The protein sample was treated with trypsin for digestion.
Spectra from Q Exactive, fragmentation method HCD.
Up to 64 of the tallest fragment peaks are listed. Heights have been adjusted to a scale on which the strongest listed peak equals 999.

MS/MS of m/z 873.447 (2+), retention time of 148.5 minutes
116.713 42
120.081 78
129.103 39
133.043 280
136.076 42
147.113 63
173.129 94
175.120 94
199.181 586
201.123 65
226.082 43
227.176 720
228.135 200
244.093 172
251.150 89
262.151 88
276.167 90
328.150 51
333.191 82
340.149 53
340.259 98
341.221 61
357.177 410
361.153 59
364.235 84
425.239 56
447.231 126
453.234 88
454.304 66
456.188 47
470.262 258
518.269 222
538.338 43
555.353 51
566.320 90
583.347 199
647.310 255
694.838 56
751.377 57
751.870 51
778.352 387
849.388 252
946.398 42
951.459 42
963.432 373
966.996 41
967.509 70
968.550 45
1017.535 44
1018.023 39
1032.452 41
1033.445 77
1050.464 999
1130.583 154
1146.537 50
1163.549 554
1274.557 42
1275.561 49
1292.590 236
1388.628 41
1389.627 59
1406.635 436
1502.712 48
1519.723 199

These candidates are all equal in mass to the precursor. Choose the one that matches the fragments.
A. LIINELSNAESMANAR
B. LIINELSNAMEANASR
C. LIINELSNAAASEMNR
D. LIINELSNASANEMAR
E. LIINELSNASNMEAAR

The answer is LIINELSNAMEANASR, option B. Ion matches (b and y): 14 for A, 19 for B, 14 for C, 14 for D and 14 for E.

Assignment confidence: near certain
Fragment matches: 173.129 int LS-CO, 175.120 y1, 199.181 a2, 201.123 int LS, 226.082 int NE-H2O, 227.176 b2, 228.135 int IN, 244.093 int NE, 262.151 y2, 333.191 y3, 340.259 b3, 341.221 int IIN, 357.177 int INE, 447.231 y4, 454.304 b4, 470.262 int IINE, 518.269 y5, 555.353 a5, 566.320 b5-NH3, 583.347 b5, 647.310 y6, 778.352 y7, 849.388 y8, 946.398 y9-NH3, 963.432 y9, 968.550 b9, 1032.452 y10-H2O, 1033.445 y10-NH3, 1050.464 y10, 1163.549 y11, 1275.561 y12-NH3, 1292.590 y12, 1388.628 y13-H2O, 1389.627 y13-H2O isotope, 1406.635 y13, 1519.723 y14